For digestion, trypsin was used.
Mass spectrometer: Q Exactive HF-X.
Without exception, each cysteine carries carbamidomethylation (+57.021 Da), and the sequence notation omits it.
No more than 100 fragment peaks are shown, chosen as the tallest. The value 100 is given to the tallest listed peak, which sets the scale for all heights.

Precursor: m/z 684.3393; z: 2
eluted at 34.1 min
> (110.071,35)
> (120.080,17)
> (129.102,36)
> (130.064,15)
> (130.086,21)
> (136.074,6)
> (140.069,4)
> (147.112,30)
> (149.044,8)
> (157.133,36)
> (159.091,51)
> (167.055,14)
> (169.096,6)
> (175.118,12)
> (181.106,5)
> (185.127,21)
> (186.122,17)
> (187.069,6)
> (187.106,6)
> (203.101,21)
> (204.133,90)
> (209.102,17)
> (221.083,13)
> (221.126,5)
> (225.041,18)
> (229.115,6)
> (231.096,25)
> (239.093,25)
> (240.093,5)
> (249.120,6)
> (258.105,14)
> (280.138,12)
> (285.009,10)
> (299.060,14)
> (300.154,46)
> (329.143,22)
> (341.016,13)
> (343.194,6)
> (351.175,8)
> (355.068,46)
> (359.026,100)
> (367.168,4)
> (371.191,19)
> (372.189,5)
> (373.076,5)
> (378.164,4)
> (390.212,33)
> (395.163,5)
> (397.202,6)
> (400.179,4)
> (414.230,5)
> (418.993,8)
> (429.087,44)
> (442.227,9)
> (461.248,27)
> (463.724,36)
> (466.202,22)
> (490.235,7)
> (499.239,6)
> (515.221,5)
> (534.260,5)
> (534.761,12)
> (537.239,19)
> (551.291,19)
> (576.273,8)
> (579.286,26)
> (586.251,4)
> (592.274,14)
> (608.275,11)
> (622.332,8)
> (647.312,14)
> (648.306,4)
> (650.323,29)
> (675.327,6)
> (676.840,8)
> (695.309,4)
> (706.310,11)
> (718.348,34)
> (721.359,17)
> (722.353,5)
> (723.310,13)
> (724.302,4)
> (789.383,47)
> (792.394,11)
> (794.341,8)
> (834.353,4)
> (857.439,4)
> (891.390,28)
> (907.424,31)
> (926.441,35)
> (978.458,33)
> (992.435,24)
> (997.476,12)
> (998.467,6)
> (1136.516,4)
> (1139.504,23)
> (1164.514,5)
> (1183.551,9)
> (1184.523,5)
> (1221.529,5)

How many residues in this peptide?
Residue count: 14.

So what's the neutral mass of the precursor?
Multiplying (m/z − 1.00728) by 2 gives a neutral mass of 1366.664 Da.

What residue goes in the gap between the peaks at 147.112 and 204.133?
The gap amounts to 57.021; the matching residue is glycine (G) at residue mass 57.021.

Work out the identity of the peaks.
y(1) +K = 147.112; y(2) +G = 204.133; y(3) +W = 390.212; y(4) +A = 461.248; y(5) +D = 576.273; y(6) +A = 647.312; y(7) +A = 718.348; y(8) +A = 789.383; y(9) +H = 926.441; y(9)²⁺ = 463.724; y(10) +A = 997.476; y(10)²⁺ = 499.239; y(11)²⁺ +A = 534.761; y(12) +D = 1183.551; y(12)²⁺ = 592.274; b(2) +AL = 185.127; b(3) +D = 300.154; b(4) +A = 371.191; b(5) +A = 442.227; b(6) +H = 579.286; b(7) +A = 650.323; b(8) +A = 721.359; b(9) +A = 792.394; b(10) +D = 907.424; b(11) +A = 978.458; y(1)-H2O = 129.102; y(1)-NH3 = 130.086; y(2)-H2O = 186.122; y(2)-NH3 = 187.106; y(10)-H2O²⁺ = 490.235; a(2) = 157.133; a(4) = 343.194; a(5) = 414.230; a(6) = 551.291; precursor-H2O²⁺ = 675.327; int(AH-CO) = 181.106; int(DA) = 187.069; int(AH) = 209.102; int(LD) = 229.115; int(DAA) = 258.105; int(AAH) = 280.138; int(AAAD) = 329.143; int(AAHA) = 351.175; int(DAAH) = 395.163; Imm-H = 110.071; Imm-W = 159.091

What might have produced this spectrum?
ALDAAHAAADAWGK - firm, 99%

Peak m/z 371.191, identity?
mz=371.191; ion=b(4); description=the first 4 residues (ALDA), charge 1+

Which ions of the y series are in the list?
y1, y2, y3, y4, y5, y6, y7, y8, y9, y10, y11 and y12.

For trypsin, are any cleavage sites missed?
Zero.